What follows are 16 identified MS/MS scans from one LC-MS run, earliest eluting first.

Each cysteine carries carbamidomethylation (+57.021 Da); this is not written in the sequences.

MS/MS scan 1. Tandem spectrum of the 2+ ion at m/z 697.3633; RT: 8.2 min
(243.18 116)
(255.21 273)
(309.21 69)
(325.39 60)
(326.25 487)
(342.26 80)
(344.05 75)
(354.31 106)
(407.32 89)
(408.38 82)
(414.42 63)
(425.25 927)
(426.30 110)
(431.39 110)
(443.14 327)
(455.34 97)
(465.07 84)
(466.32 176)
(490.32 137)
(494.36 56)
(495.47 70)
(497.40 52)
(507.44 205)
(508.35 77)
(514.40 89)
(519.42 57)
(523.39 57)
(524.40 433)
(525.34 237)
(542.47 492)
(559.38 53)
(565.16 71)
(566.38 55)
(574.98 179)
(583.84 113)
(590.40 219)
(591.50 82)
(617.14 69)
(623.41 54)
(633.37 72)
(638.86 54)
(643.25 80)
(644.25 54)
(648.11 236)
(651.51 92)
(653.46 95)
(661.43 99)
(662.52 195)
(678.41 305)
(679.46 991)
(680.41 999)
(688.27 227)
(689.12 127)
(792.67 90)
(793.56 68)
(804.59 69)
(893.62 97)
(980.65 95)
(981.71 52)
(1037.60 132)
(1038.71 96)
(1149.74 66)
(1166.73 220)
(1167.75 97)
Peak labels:
- 648.11: y12++
- 1166.73: y11+
- 590.40: y5+
- 1037.60: y10+
- 583.84: y11++
- 661.43: a7+
- 893.62: y8+
- 1167.75: y11+ iso1
- 1038.71: y10+ iso1
- 980.65: y9+
- 792.67: y7+
- 591.50: y5+ iso1
- 804.59: b8+
- 414.42: b4+
- 519.42: y10++
- 981.71: y9+ iso1
Potential peptides:
- VKEGSTSDTVSKR	secure, 99%
Protein match: Swarming motility protein SwrC (swrC, O31501); Precursor neutral mass: 1392.712 Da

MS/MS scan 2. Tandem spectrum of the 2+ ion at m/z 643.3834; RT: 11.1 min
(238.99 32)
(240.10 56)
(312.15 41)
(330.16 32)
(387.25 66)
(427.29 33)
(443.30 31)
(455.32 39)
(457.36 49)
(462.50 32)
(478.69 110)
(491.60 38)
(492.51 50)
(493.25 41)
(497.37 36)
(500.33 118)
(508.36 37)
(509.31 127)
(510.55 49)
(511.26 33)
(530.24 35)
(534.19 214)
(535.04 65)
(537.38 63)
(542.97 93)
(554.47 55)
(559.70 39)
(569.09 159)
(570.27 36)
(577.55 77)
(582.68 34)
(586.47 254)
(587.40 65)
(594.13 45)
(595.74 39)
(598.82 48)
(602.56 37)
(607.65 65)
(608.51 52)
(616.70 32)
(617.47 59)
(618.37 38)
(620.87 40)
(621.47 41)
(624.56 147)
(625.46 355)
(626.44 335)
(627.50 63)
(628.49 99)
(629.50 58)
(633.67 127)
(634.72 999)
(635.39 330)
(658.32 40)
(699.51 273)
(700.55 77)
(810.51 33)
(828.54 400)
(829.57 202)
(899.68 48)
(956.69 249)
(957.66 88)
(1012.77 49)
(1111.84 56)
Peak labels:
- 634.72: prec-H2O++
- 828.54: y7+
- 699.51: y6+
- 586.47: y10++
- 956.69: y8+
- 829.57: y7+ iso1
- 500.33: y4+
- 478.69: y8++
- 628.49: y5+
- 542.97: y9++
- 957.66: y8+ iso1
- 700.55: y6+ iso1
- 387.25: y3+
- 312.15: b3-H2O+
- 658.32: b6+
- 810.51: y7-H2O+
- 330.16: b3+
Potential peptides:
- NSQKEAKLIVR	secure, 99%
Protein match: Septum site-determining protein DivIVA (divIVA, P71021); Precursor neutral mass: 1284.752 Da

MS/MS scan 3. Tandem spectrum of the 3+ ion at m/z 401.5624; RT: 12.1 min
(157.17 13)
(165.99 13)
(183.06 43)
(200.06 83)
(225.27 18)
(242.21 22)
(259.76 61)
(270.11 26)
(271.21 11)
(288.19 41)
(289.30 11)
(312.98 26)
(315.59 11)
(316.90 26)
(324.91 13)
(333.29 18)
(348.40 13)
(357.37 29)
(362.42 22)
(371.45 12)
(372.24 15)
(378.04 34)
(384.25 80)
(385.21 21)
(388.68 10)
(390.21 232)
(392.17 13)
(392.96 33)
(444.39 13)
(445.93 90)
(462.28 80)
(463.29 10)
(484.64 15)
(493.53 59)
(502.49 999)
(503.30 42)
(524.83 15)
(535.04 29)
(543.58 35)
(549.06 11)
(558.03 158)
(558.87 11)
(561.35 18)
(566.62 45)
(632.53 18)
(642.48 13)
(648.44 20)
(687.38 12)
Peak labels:
- 502.49: y9++
- 445.93: y8++
- 200.06: b2+
- 462.28: y4+
- 566.62: y10++
- 183.06: b2-NH3+
- 378.04: y10+++
- 463.29: y4+ iso1
Potential peptides:
- AQLNKSVESVK	secure, 99%
Protein match: Malate dehydrogenase (mdh, P49814); Precursor neutral mass: 1201.665 Da

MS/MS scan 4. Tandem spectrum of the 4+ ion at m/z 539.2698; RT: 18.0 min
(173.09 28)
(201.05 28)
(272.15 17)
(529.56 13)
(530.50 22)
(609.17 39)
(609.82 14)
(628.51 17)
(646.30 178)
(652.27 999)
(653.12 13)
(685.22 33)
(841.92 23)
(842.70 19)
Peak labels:
- 652.27: y16+++
- 646.30: y16-H2O+++ or y16-NH3+++
- 609.17: y15+++
- 173.09: a2+
- 530.50: y4+
- 272.15: y2+
Potential peptides:
- TVEENEHISETVKKEEPR	probable, 90%
Protein match: Stress response protein YsnF (ysnF, P94560); Precursor neutral mass: 2153.050 Da

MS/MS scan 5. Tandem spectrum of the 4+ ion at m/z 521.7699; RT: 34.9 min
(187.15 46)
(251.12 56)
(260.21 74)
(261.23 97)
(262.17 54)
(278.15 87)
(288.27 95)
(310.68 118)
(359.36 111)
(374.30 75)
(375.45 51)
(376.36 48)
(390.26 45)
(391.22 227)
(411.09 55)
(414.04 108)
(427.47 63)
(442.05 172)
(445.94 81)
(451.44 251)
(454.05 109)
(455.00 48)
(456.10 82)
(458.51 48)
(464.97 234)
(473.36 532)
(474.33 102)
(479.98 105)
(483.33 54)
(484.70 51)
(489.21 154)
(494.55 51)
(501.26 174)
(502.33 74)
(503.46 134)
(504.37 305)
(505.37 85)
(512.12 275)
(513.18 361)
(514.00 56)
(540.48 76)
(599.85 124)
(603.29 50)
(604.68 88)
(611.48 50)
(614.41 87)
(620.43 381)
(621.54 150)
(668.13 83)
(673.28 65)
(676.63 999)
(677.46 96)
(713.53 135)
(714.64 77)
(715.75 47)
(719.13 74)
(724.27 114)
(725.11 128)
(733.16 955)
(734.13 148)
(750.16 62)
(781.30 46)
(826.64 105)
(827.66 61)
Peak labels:
- 676.63: b11++
- 733.16: b12++
- 473.36: y4+
- 620.43: y5+
- 451.44: b11+++
- 489.21: b12+++
- 621.54: y5+ iso1
- 359.36: y3+
- 479.98: y8++
- 474.33: y4+ iso1
- 288.27: y2+
- 604.68: y15+++
- 411.09: b3+
- 611.48: b5+
Potential peptides:
- CIHLSEEKEPQIFNAIR	secure, 99%
Protein match: Phosphoenolpyruvate carboxykinase (ATP) (pckA, P54418); Precursor neutral mass: 2083.050 Da

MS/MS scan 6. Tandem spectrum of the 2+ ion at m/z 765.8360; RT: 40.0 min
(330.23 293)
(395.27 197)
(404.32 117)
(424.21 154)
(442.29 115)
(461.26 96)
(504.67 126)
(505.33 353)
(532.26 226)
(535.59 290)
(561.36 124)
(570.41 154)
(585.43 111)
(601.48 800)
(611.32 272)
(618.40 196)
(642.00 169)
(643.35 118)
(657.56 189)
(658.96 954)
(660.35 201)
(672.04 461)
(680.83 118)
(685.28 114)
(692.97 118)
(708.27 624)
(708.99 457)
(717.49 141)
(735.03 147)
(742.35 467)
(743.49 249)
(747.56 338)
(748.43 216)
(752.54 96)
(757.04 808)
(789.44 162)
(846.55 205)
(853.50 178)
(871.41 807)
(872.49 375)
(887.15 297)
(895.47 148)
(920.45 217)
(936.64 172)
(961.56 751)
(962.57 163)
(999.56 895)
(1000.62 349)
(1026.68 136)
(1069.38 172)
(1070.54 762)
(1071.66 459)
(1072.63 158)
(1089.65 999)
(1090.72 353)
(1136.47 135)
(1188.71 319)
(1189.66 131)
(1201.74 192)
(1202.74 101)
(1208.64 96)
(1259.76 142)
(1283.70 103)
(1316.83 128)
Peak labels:
- 658.96: y11++
- 999.56: y8+
- 757.04: prec-H2O++
- 871.41: y7+
- 601.48: y10++
- 1070.54: y9+
- 708.27: y12++
- 742.35: y6+
- 1071.66: y9+ iso1
- 872.49: y7+ iso1
- 1000.62: y8+ iso1
- 330.23: b3+
- 611.32: y5+
- 743.49: y6+ iso1
- 532.26: b5+
- 920.45: b8+
- 660.35: b6+
- 395.27: y3+
- 789.44: b7+
- 1136.47: b10+
- 643.35: b6-NH3+
- 692.97: b12++
- 461.26: b4+
Potential peptides:
- DVDMAKEMSEFTK	secure, 99%
Precursor neutral mass: 1529.657 Da

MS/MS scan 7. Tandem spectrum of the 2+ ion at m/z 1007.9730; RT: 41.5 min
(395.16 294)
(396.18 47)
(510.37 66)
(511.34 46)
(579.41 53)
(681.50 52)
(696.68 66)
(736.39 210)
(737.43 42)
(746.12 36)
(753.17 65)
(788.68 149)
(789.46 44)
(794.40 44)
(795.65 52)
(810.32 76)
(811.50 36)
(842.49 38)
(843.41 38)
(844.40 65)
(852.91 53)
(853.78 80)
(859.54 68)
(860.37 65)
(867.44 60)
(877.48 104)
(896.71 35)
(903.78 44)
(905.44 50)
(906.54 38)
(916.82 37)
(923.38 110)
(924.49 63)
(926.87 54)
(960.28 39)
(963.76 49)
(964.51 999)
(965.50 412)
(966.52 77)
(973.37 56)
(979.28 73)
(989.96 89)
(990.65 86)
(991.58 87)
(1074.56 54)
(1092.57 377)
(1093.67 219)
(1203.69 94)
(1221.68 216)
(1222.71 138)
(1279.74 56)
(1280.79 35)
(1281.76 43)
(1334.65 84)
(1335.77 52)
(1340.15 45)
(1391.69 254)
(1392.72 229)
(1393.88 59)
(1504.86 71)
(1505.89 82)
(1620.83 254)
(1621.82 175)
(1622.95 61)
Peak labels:
- 964.51: y8+
- 965.50: y8+ iso1
- 1092.57: y9+
- 395.16: y3+
- 1620.83: b14+
- 1391.69: y12+
- 1392.72: y12+ iso1
- 1093.67: y9+ iso1
- 1221.68: y10+
- 736.39: y6+
- 1621.82: b14+ iso1
- 788.68: y14++
- 1222.71: y10+ iso1
- 923.38: b8+
- 1203.69: y10-H2O+
- 1334.65: y11+
- 1505.89: b13+
- 1504.86: y13+
- 510.37: y4+
- 924.49: b8+ iso1
- 867.44: y7+
- 1279.74: b11+
- 1074.56: y9-H2O+
- 852.91: y15++
- 681.50: b6+
- 1335.77: y11+ iso1
- 905.44: b8-H2O+
- 396.18: y3+ iso1
- 794.40: b7+
- 737.43: y6+ iso1
- 1280.79: b11+ iso1
Potential peptides:
- YFEALGLEKPMPEDGYR	secure, 99%
Protein match: Arginine--tRNA ligase (argS, P46906); Precursor neutral mass: 2013.931 Da

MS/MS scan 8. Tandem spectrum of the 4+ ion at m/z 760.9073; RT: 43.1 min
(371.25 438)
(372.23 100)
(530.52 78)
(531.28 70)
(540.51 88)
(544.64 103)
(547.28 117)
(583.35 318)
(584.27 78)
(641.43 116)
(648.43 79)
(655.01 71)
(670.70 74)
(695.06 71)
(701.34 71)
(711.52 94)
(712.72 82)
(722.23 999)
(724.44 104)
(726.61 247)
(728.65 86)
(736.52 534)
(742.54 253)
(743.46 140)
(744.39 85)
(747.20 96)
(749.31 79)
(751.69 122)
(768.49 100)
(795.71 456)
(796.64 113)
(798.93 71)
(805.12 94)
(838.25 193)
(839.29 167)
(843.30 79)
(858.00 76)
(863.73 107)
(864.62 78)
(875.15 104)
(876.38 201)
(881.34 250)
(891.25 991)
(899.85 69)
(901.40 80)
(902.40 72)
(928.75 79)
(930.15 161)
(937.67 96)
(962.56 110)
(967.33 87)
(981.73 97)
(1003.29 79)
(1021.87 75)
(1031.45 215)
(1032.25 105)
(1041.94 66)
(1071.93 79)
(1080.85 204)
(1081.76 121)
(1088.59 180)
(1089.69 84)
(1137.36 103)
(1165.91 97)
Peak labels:
- 891.25: b26+++
- 795.71: y16++
- 371.25: y3+
- 583.35: y5+
- 881.34: y8+
- 726.61: b13++
- 1031.45: b20++
- 1080.85: b21++
- 930.15: y26+++
- 962.56: y9-H2O+ or y27+++
- 1137.36: b22++
- 372.23: y3+ iso1
- 768.49: y7+
- 1165.91: b23++
- 747.20: y15++
- 805.12: y23+++
- 711.52: y6+ or y14++
- 967.33: b18++
- 928.75: y18++
- 584.27: y5+ iso1
- 858.00: b16-H2O++
- 655.01: y13++
Potential peptides:
- VGPFEVESKLVEHPAIAEAGVIGKPDPVR	probable, 90%
Protein match: Acetyl-coenzyme A synthetase (acsA, P39062); Precursor neutral mass: 3039.600 Da

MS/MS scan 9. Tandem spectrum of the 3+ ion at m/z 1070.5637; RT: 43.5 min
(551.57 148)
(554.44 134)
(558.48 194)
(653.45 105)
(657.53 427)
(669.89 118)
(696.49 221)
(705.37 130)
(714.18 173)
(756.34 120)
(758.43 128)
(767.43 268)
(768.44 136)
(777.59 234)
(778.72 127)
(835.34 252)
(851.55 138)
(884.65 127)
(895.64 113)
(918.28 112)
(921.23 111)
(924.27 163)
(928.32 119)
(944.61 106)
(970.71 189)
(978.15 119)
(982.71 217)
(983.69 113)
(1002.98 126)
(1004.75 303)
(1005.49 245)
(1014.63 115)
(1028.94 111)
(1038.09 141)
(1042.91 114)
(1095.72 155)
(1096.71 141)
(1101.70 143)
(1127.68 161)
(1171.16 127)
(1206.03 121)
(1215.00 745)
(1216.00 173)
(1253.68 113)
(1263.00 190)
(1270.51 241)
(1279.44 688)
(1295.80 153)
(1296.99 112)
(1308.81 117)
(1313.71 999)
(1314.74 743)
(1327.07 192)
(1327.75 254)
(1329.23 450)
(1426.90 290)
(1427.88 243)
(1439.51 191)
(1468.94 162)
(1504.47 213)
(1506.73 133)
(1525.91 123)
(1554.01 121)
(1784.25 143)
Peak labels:
- 1313.71: y12+
- 1215.00: y23++
- 1314.74: y12+ iso1
- 1279.44: y24++
- 657.53: y12++
- 1004.75: y28+++
- 1426.90: y13+
- 777.59: b15-H2O++
- 558.48: y5+
- 1327.07: b25++
- 1439.51: b27++
- 1263.00: b24++
- 714.18: y13++
- 924.27: y26+++
- 1127.68: b10+
- 1295.80: y12-H2O+
- 551.57: y10++
- 1101.70: y10+
- 1784.25: b17+
- 851.55: b8-H2O+
- 554.44: b5+
- 1506.73: y28++
- 1171.16: y22++
- 1525.91: y14+
- 978.15: y19++
- 1014.63: y9+
- 1296.99: y12-H2O+ iso1
- 653.45: b6+
Potential peptides:
- VVIELVESEEKTASGIVLPDSAKEKPQEGK	probable, 90%
Protein match: Co-chaperonin GroES (groES, P28599); Precursor neutral mass: 3208.669 Da

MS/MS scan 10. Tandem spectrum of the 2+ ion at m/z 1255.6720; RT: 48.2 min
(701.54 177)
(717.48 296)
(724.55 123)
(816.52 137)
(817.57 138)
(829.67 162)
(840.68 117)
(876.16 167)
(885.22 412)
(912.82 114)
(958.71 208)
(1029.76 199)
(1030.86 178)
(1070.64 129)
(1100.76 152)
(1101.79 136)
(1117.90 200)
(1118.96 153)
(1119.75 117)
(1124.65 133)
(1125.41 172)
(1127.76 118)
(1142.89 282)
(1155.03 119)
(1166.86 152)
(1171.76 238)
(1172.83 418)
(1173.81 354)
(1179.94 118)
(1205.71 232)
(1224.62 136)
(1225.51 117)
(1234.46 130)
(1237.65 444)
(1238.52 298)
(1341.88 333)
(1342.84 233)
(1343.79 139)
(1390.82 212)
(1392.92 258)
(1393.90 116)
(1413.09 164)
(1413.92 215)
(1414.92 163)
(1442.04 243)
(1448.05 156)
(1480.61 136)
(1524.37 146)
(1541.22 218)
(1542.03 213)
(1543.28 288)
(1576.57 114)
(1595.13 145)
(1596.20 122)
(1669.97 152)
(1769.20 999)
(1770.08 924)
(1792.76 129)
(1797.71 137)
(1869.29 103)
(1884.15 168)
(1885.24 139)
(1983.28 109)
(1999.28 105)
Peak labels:
- 1769.20: y16+
- 1770.08: y16+ iso1
- 885.22: y16++
- 1142.89: y10+
- 1442.04: y13+
- 958.71: y8+
- 1029.76: y9+
- 701.54: y6+
- 1884.15: y17+
- 829.67: y7+
- 1885.24: y17+ iso1
- 724.55: b7-H2O+
- 1983.28: y18+
Potential peptides:
- LAETLVDPETGEILAEKGQILDR	probable, 90%
Protein match: DNA-directed RNA polymerase subunit beta (rpoB, P37870); Precursor neutral mass: 2509.329 Da

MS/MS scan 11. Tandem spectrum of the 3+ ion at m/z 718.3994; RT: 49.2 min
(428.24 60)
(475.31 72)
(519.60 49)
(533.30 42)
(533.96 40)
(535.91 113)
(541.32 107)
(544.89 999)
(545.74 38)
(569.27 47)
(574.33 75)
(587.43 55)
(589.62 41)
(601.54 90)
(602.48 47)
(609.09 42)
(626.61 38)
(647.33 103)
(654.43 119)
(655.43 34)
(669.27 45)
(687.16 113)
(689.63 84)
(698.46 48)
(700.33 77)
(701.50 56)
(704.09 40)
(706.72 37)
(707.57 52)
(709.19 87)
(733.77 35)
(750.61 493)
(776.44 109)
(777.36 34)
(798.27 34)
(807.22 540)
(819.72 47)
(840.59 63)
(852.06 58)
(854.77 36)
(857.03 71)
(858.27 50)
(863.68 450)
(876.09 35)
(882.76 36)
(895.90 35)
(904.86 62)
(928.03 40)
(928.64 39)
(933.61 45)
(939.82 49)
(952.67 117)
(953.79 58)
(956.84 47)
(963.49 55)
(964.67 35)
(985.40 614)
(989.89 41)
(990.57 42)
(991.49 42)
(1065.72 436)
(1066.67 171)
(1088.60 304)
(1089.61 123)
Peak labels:
- 544.89: y9++
- 985.40: y18++
- 807.22: y14++
- 750.61: y13++
- 863.68: y15++
- 1065.72: b11+
- 1088.60: y9+
- 1066.67: b11+ iso1
- 1089.61: y9+ iso1
- 654.43: b7+
- 952.67: b10+
- 776.44: y6+
- 541.32: b6+
- 647.33: y5+
- 601.54: y10++
- 689.63: b14++
- 428.24: b5+
- 953.79: b10+ iso1
- 991.49: y8+
- 928.03: y16++
- 655.43: b7+ iso1
- 777.36: y6+ iso1
Potential peptides:
- ALGGEIIGKLLPQSEEEITR	secure, 99%
Protein match: Fructose-1,6-bisphosphatase class 2 (glpX, Q03224); Precursor neutral mass: 2152.176 Da

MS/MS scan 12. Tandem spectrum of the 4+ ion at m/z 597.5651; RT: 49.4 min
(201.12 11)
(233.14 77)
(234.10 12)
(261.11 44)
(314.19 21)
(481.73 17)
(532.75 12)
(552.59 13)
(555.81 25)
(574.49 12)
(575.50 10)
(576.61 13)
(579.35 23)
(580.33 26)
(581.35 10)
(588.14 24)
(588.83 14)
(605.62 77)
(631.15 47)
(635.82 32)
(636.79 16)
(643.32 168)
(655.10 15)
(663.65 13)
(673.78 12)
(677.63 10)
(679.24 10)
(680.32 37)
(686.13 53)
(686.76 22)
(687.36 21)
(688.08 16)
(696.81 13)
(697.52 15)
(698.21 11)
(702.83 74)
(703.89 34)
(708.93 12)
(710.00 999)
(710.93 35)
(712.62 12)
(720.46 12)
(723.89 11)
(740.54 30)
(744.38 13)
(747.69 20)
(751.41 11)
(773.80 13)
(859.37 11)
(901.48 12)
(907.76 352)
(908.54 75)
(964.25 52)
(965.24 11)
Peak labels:
- 710.00: y18+++
- 907.76: y15++
- 233.14: a2+
- 964.25: y16++
- 631.15: y10++
- 261.11: b2+
- 314.19: b3-H2O+
- 747.69: y19+++
Potential peptides:
- FIAEIPDDLLENLNEKKETR	probable, 90%
Protein match: ATP-dependent DNA helicase PcrA (pcrA, O34580); Precursor neutral mass: 2386.231 Da

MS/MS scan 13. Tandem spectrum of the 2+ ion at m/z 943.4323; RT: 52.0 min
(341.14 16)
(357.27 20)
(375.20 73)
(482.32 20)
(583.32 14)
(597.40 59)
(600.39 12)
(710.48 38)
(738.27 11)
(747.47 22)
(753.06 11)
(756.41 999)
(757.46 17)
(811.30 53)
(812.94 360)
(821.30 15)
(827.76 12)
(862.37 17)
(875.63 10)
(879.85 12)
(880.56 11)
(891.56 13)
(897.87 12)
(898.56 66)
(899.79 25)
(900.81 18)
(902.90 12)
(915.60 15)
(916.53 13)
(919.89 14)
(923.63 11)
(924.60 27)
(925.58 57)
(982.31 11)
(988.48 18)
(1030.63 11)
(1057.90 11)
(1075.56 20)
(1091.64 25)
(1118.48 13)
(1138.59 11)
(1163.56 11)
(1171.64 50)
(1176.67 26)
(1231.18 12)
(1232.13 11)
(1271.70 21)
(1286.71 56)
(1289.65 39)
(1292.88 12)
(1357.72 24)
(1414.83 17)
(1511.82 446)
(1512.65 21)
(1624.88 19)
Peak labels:
- 756.41: y13++
- 1511.82: y13+
- 812.94: y14++
- 375.20: b3+
- 898.56: y7+
- 597.40: y4+
- 1286.71: y10+
- 1171.64: y9+
- 1289.65: b12+
- 710.48: y5+
- 1176.67: b11+
- 1357.72: y11+
- 747.47: y13-H2O++
- 1271.70: b12-H2O+
- 1512.65: y13+ iso1
- 357.27: b3-H2O+
- 1075.56: b10+
- 482.32: y3+
Potential peptides:
- NFLPGADCLSTIDCFR	secure, 99%
Protein match: 3-phosphoshikimate 1-carboxyvinyltransferase (aroA, P20691); Precursor neutral mass: 1884.850 Da

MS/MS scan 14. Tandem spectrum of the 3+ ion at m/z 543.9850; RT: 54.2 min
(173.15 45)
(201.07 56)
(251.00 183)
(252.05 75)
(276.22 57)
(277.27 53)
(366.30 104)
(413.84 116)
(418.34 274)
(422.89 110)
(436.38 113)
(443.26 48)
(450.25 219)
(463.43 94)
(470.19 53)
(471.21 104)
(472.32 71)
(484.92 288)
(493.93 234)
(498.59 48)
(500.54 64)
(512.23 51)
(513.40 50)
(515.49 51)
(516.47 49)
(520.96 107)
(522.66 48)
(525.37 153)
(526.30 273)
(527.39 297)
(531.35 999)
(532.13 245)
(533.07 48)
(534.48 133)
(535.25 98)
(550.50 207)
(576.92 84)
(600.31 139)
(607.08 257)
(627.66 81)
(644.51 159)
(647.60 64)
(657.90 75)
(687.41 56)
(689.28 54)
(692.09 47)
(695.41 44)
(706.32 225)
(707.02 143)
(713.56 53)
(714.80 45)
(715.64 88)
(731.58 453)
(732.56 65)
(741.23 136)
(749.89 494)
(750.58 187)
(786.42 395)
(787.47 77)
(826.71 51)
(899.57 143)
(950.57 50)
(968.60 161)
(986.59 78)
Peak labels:
- 531.35: y5+
- 749.89: b14++
- 731.58: y7+
- 786.42: b7+
- 484.92: b9-H2O++
- 418.34: y4+
- 607.08: b11++
- 493.93: b9++
- 450.25: b8++
- 550.50: b10++
- 968.60: b9-H2O+
- 644.51: y6+
- 899.57: b8+
- 741.23: b14-H2O++
- 413.84: y8-H2O++
- 422.89: y8++
- 520.96: y10-H2O++
- 366.30: y7++
- 463.43: y9-H2O++
- 715.64: y13++
- 986.59: b9+
- 787.47: b7+ iso1
- 732.56: y7+ iso1
- 687.41: b6+
- 713.56: y7-H2O+
- 443.26: b4+
- 173.15: a2+
Potential peptides:
- SLNKEDVLSILKASL	secure, 99%
Protein match: Probable NADH-dependent butanol dehydrogenase 1 (yugJ, O05239); Precursor neutral mass: 1628.933 Da

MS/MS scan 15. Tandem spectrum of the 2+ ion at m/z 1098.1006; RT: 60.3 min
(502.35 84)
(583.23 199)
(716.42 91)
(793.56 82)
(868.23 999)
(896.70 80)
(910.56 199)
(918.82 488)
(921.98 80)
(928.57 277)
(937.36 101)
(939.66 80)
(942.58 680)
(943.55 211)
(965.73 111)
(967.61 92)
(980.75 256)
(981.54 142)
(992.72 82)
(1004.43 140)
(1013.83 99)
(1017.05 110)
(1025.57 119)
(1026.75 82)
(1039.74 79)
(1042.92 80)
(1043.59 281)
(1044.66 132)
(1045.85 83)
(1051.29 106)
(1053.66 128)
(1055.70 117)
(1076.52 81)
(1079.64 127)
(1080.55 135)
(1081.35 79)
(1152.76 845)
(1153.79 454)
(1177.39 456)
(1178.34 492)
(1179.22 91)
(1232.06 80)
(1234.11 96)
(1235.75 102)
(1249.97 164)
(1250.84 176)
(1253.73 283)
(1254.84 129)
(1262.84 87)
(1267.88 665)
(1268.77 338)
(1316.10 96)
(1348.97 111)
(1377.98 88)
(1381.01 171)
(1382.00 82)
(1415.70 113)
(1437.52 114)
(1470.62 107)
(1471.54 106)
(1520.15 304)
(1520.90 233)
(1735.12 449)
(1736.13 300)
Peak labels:
- 868.23: y15++
- 1152.76: y10+
- 942.58: y8+
- 1267.88: y11+
- 918.82: y16++
- 1153.79: y10+ iso1
- 1735.12: y15+
- 1268.77: y11+ iso1
- 1736.13: y15+ iso1
- 1253.73: b11+
- 1043.59: b9+
- 928.57: b8+
- 943.55: y8+ iso1
- 910.56: b8-H2O+
- 1044.66: b9+ iso1
- 1254.84: b11+ iso1
- 1025.57: b9-H2O+
- 1055.70: y9+
- 1235.75: b11-H2O+
- 716.42: y6+
- 502.35: y4+
- 1026.75: b9-H2O+ iso1
- 1039.74: y18-H2O++
Potential peptides:
- VFLTPEQIDPLPETIDVIR	secure, 99%
Protein match: Gluconeogenesis factor (mgfK, O06974); Precursor neutral mass: 2194.187 Da

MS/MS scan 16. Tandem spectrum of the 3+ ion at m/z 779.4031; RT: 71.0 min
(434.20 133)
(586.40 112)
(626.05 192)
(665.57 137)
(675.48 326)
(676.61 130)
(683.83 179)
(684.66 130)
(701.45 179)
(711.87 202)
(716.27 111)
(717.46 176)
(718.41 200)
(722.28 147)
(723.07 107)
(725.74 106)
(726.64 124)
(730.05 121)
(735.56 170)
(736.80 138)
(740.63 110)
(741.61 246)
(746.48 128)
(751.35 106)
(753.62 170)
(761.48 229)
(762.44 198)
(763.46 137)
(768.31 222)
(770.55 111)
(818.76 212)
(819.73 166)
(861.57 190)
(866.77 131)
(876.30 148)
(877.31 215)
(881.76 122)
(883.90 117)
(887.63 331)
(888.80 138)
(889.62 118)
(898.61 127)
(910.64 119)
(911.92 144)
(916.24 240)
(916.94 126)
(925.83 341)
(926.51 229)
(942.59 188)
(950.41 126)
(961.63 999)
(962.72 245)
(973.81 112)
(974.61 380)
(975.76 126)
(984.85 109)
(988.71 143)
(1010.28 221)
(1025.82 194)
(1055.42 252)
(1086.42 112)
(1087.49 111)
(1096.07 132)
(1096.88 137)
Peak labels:
- 925.83: y17++
- 887.63: b9+
- 818.76: y15++
- 626.05: b12++
- 701.45: b7+
- 586.40: b6+
Potential peptides:
- DATKAVDSVFDTILDALKNGDK	probable, 90%
Protein match: DNA-binding protein HU 1 (hbs, P08821); Precursor neutral mass: 2335.187 Da

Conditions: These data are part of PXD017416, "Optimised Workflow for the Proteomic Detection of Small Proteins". The sample comes from Bacillus subtilis subsp. subtilis str. 168. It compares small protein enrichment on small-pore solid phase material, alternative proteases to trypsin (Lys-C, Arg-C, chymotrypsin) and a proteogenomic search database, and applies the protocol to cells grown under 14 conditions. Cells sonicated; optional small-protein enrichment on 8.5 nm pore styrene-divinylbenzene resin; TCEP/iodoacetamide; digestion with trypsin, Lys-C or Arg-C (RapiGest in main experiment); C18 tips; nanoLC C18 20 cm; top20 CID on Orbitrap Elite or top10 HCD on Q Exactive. The sample: strain: 168 trp+; material: cells (intracellular proteins); extract: Arg-C digest; method: LTQ Orbitrap Elite, CID. Cleavage enzyme: trypsin. Which fragmentation method? CID. The fragment scans are low resolution (about ±0.5 m/z).